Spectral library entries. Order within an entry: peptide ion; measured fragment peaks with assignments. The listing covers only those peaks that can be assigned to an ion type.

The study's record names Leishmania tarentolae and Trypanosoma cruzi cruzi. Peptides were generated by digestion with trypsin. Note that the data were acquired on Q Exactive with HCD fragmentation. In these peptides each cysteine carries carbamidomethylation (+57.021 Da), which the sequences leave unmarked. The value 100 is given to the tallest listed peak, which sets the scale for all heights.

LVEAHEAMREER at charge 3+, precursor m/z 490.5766
110.0718, 43 Imm-H
112.0878, 5 Imm-R-NH3
175.1194, 41 y1
181.1090, 8 int AH-CO
185.1654, 100 a2
209.1039, 28 int AH
213.1604, 22 b2
304.1617, 27 y2
338.1455, 6 int EAH
529.2502, 7 y8²⁺
564.7667, 14 y9²⁺
620.2789, 9 y10-H2O²⁺
620.7812, 9 y10-NH3²⁺
629.2886, 40 y10²⁺
678.8197, 12 y11²⁺
774.3566, 6 y6-NH3
Conf.: 0.99

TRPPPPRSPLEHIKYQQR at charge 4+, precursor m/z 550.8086
157.1092, 4 y1-H2O
175.1191, 23 y1
223.1558, 7 int HI-CO
241.1297, 54 b2-NH3
242.1864, 4 int IK
251.1499, 7 int HI
258.1562, 45 b2
286.1504, 4 y2-NH3
303.1775, 7 y2
355.2081, 6 b3
361.6997, 5 y5²⁺
431.2373, 19 y3
577.2734, 4 y4-NH3
594.3002, 89 y4
614.8412, 15 b11²⁺
683.3723, 10 b12²⁺
705.3708, 4 y5-NH3
722.3953, 100 y5
835.4799, 23 y6
876.4848, 4 b15-H2O²⁺
972.5295, 9 y7
Conf.: 0.99

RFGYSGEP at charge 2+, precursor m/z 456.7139
70.0659, 33 Imm-P
84.0449, 9 Imm-E-H2O
102.0554, 15 Imm-E
112.0874, 1 Imm-R-NH3
116.0709, 100 y1
120.0811, 3 Imm-F
136.0759, 11 Imm-Y
187.0714, 3 int GE
227.1027, 8 y2-H2O
496.2645, 2 a4
524.2610, 2 b4
593.2787, 1 b5-H2O
611.2941, 3 b5
640.3185, 2 a6
668.3160, 7 b6
769.3628, 13 a7
797.3599, 12 b7
Conf.: 0.98

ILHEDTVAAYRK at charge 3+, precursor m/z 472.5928
110.0716, 100 Imm-H
129.1026, 31 y1-H2O
136.0760, 43 Imm-Y
147.1134, 20 y1
199.1806, 26 a2
251.1513, 23 int LH
267.1088, 14 int HE
364.2340, 16 b3
466.2778, 28 y3
483.1834, 11 int HEDT
537.3129, 50 y4
608.3540, 88 y5
691.3416, 23 b6-H2O
709.3551, 26 b6
Conf.: 0.99